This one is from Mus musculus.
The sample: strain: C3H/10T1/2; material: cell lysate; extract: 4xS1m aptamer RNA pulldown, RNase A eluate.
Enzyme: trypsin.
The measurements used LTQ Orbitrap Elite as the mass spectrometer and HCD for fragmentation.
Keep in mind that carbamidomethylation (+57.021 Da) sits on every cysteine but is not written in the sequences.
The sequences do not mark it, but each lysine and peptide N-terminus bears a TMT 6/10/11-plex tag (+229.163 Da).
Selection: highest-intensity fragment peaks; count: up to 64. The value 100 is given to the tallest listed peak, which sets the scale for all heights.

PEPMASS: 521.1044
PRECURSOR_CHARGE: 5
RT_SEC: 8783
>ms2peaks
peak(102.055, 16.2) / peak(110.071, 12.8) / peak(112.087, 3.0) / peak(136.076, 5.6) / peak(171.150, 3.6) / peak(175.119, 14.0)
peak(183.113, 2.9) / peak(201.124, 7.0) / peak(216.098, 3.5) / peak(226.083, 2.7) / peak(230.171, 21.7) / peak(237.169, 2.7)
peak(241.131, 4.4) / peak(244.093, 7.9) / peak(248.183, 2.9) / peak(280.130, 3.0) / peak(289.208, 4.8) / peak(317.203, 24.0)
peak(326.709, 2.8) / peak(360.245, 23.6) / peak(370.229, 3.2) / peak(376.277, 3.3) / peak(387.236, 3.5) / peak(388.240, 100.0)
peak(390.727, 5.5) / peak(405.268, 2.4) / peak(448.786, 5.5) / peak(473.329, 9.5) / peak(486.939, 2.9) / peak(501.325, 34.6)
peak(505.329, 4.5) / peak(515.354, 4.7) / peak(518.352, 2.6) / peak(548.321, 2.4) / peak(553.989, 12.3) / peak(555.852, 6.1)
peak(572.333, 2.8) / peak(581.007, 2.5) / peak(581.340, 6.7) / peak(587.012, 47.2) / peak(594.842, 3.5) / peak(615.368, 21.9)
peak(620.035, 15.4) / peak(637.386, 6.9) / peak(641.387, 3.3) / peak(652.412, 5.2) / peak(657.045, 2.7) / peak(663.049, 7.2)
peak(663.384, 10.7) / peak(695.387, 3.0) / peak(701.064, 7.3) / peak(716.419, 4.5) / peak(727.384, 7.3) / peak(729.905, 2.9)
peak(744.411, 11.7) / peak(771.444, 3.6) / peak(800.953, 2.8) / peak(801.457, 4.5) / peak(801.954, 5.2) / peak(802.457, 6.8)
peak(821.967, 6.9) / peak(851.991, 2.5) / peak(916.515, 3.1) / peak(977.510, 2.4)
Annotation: y1 +R 175.119; y5^2 448.786; y6^2 +I 505.329; y7^2 +T 555.852; y8^2 +Y 637.386; y11^3 +TRE 553.989; y12^3 +V 587.012; y13^3 +V 620.035; y14^3 +E 663.049; y15^3 +N 701.064; b1 +S 317.203; b2 +A 388.240; b3 +I 501.325; b4 +N 615.368; b5 +E 744.411; y2-NH3 515.354; y3-NH3 652.412; y3-NH3^2 326.709; y10-NH3^2 771.444; y11-NH3^2 821.967; b2-H2O 370.229; b5-NH3 727.384; a1 289.208; a2 360.245; a3 473.329; a5 716.419; internal VT-H2O 183.113; internal VT 201.124; internal NE-CO 216.098; internal NE-H2O 226.083; internal NE 244.093; imm E 102.055; imm H 110.071; imm R-NH3 112.087; imm Y 136.076; whole tag 230.171; y14^3 iso1 663.384
Top candidate: SAINEVVTREYTINIHKR (confidence 99%)
Calculated mass: 2600.4804 Da; Precursor mass error: +2.0 ppm; Matched intensity: 84%; Cleavages seen: 12 of 17; Observed mass: 2600.486 Da